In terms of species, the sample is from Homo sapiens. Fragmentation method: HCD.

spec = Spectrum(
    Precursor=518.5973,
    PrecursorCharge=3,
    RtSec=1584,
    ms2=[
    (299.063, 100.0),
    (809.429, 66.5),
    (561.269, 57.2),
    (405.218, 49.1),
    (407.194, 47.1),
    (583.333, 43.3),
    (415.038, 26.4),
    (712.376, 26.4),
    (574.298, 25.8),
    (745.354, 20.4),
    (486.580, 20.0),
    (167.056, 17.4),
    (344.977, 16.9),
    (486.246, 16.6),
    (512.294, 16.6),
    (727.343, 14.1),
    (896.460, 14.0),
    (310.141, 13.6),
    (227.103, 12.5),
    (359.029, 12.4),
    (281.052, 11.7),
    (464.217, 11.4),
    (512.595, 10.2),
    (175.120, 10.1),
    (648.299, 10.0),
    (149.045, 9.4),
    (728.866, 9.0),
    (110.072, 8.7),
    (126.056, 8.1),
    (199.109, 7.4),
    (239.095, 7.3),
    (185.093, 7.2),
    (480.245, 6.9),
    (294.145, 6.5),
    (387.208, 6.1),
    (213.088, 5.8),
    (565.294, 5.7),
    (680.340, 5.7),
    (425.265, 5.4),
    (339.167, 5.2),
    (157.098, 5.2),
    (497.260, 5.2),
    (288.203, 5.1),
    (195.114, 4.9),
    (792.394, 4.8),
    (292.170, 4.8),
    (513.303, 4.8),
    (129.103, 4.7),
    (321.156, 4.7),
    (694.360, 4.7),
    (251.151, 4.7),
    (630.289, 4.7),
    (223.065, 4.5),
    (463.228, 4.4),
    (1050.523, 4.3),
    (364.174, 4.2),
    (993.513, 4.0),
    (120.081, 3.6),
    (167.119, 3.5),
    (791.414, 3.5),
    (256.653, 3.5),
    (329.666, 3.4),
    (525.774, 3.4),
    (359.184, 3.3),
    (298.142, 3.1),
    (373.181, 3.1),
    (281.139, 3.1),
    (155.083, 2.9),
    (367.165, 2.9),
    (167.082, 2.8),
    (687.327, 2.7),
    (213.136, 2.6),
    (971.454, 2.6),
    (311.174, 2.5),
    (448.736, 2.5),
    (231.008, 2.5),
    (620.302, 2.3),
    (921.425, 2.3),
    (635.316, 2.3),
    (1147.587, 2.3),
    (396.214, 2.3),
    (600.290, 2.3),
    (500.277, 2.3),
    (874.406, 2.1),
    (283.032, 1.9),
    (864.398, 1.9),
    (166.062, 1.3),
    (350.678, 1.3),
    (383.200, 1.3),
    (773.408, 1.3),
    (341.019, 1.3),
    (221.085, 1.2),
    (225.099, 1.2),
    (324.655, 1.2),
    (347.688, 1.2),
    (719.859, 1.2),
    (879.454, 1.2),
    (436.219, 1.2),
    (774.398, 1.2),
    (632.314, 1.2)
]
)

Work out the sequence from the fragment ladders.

For the precursor at m/z 518.5973 in charge state 3+, the neutral mass is 1552.770 Da.

y series, read from the C-terminus, beginning at water plus a proton (19.018):
y1 175.120: +156.102 = R
y2 288.203: +113.083 = L/I
y3 425.265: +137.062 = H
y4 512.294: +87.029 = S
y5 583.333: +71.039 = A
y6 712.376: +129.043 = E
y7 809.429: +97.053 = P
y8 896.460: +87.031 = S
y9 993.513: +97.053 = P
y11 1147.587: +154.074 = a gap (could be G + P, in either order)
Whole peptide (MH+) minus the last y ion: 406.19 = a stretch of undetermined residues

b-ion ladder, read starting at the N-terminus, from a single proton (1.007):
b2 195.114: +194.107 = perhaps P + P
b3 292.170: +97.056 = P
b4 407.194: +115.024 = D
b6 561.269: +154.075 = a gap (could be G + P, in either order)
b8 745.354: +184.085 = a gap (could be P + S, in either order)
b10 971.454: +226.100 = a gap (could be E + P, in either order)

That gives <194.107>PD<154.075>PSPEASHLR; these steps do not settle the rest. L stands for leucine or isoleucine, which have the same mass.

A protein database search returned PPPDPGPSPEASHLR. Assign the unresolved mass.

- PP: calculated 194.106, observed 194.107
- PG: calculated 154.074, observed 154.075
Calculated mass 1552.763 Da; observed 1552.770 Da.

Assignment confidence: 0.99
Assignments:
- 110.072: Imm-H
- 155.083: int(PG)
- 157.098: int(PS-CO)
- 167.082: int(PS-H2O)
- 167.119: a2
- 175.120: y1
- 185.093: int(PS)
- 195.114: b2
- 199.109: int(PE-CO)
- 213.088: int(PD)
- 213.136: y3++
- 225.099: int(SH)
- 227.103: int(PE)
- 251.151: int(HL)
- 256.653: y4++
- 288.203: y2
- 292.170: b3
- 298.142: int(PEA)
- 310.141: int(PPD)
- 339.167: int(PGPS)
- 347.688: y6-H2O++
- 367.165: int(PDPG)
- 396.214: y7-H2O++
- 405.218: y7++
- 407.194: b4
- 425.265: y3
- 436.219: int(PGPSP)
- 448.736: y8++
- 464.217: int(PPDPG)
- 486.246: y14+++
- 486.580: y14+++ 13C
- 497.260: y9++
- 512.294: y4
- 512.595: p-H2O+++
- 525.774: y10++
- 561.269: b6
- 565.294: y11-H2O++
- 574.298: y11++
- 583.333: y5
- 635.316: int(PEASHL)
- 680.340: y13++
- 694.360: y6-H2O
- 712.376: y6
- 719.859: y14-H2O++
- 727.343: b8-H2O
- 728.866: y14++
- 745.354: b8
- 791.414: y7-H2O
- 792.394: y7-NH3
- 809.429: y7
- 896.460: y8
- 971.454: b10
- 993.513: y9
- 1147.587: y11